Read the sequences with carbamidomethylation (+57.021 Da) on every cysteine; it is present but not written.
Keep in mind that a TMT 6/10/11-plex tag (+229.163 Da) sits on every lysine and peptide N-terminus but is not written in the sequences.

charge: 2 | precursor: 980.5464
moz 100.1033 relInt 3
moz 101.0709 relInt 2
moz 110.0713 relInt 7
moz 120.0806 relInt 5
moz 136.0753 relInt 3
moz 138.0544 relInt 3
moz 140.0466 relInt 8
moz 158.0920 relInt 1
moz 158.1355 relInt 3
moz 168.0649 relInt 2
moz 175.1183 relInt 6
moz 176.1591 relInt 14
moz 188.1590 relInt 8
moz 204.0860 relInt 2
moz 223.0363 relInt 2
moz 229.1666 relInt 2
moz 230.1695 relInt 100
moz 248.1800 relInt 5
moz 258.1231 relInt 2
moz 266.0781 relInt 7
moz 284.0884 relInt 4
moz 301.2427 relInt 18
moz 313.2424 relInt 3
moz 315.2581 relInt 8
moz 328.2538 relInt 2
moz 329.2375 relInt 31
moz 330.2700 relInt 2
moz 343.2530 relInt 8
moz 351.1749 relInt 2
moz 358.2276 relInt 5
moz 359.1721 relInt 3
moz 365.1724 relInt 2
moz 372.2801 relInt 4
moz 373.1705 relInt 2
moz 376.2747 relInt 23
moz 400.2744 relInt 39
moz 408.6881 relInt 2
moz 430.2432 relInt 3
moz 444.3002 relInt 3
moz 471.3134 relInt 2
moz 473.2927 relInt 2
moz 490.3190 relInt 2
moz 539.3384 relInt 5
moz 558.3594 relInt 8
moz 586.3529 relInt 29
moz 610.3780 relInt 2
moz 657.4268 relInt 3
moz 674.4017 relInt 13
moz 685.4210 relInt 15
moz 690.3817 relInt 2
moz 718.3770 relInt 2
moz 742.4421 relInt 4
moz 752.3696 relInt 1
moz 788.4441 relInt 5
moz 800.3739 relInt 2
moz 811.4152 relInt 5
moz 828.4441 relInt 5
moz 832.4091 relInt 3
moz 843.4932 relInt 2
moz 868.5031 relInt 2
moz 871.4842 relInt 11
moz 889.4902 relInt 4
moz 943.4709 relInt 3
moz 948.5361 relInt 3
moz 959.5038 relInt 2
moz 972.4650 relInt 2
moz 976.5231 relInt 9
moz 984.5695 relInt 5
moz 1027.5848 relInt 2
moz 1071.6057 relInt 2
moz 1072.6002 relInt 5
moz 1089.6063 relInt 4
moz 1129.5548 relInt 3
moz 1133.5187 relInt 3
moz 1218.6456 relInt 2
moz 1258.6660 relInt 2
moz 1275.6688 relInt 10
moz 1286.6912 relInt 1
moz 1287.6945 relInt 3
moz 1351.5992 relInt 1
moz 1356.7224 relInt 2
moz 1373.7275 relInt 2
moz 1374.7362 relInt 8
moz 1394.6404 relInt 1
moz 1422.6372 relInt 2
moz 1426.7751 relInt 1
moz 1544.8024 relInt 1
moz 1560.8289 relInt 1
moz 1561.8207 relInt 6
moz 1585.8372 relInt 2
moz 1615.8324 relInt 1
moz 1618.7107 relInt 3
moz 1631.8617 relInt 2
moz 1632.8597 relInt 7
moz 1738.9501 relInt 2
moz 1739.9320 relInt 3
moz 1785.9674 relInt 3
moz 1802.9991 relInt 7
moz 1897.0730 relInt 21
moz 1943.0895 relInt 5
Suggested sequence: VAWVGELSTNSPNK
Confidence: 99%
Mods: only the fixed ones
Monoisotopic mass: 1959.0831 Da
Intensity explained: 58%
Order taken from the database: none
Fragment matches: {"376.2747": "y1", "490.3190": "y2", "674.4017": "y4", "788.4441": "y5", "889.4902": "y6", "976.5231": "y7", "1089.6063": "y8", "1218.6456": "y9", "1275.6688": "y10", "1374.7362": "y11", "1560.8289": "y12", "1631.8617": "y13", "329.2375": "b1", "400.2744": "b2", "586.3529": "b3", "685.4210": "b4", "742.4421": "b5", "871.4842": "b6", "984.5695": "b7", "1071.6057": "b8", "1286.6912": "b10", "1373.7275": "b11", "473.2927": "y2-NH3", "959.5038": "y7-NH3", "301.2427": "a1", "372.2801": "a2", "558.3594": "a3", "657.4268": "a4", "843.4932": "a6", "258.1231": "internal AW", "230.1695": "whole tag"}

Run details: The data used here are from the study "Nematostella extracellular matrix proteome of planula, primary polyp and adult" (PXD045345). The sample originates from Nematostella vectensis. Experimental condition: material: decellularized mesoglea (extracellular matrix). The peptides result from digestion with trypsin. Note that the instrument was Q Exactive.